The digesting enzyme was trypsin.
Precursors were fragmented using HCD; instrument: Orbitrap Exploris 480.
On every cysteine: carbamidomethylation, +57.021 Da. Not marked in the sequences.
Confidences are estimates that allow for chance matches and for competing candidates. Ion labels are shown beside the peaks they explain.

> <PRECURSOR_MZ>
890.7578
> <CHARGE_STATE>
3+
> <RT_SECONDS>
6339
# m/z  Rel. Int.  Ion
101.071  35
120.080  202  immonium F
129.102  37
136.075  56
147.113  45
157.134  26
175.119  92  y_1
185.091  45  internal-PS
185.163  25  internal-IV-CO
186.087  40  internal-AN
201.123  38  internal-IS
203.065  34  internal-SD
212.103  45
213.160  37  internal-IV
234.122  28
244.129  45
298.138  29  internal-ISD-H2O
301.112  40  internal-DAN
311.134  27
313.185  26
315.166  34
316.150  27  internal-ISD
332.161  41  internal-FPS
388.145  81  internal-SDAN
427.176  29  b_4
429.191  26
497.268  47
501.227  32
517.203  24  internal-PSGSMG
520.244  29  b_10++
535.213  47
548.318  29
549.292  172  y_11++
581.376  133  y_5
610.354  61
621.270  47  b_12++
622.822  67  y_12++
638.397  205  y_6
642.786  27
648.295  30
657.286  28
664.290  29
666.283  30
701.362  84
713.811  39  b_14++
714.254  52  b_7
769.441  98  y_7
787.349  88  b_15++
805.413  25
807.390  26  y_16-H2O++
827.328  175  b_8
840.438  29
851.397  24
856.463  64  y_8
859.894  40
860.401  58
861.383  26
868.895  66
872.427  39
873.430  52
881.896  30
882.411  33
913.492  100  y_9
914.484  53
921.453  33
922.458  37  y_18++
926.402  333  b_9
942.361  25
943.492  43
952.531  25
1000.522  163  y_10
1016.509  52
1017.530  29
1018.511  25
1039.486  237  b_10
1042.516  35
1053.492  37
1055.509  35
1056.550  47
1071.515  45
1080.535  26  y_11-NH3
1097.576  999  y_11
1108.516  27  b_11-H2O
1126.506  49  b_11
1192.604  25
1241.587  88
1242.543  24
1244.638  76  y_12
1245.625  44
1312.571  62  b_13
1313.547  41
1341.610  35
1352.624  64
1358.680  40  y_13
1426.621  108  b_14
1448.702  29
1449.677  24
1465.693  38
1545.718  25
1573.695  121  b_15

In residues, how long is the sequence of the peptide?
The peptide has 26 residues.

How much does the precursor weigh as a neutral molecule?
Subtract 1.00728 from the m/z and multiply the result by 3: 2669.252 Da.

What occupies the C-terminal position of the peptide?
Arginine (R)

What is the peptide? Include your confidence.
TMGHGDDIVISDANFPSGSMGPPVIR (confidence 0.99)

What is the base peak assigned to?
The peak at m/z 1097.576 is y_11: the last 11 residues (PSGSMGPPVIR), charge 1+.